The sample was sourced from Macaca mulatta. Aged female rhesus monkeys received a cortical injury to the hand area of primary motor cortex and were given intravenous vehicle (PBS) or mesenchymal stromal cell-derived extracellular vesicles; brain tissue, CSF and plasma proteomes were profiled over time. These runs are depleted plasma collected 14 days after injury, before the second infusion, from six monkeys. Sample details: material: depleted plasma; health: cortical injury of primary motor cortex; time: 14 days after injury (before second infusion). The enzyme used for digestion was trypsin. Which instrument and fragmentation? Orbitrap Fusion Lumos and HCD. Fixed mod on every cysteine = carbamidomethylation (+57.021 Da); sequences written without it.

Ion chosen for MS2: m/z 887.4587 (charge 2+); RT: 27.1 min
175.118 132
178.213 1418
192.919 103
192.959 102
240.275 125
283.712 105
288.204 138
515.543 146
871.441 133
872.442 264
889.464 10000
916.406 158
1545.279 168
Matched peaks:
* 175.118 = y1 +R
* 288.204 = y2 +L
* 889.464 = y7
* 871.441 = y7-H2O
* 872.442 = y7-NH3
Best candidate: SM[+15.9949]LAGLAQPDRGLCLR
Certainty: toss-up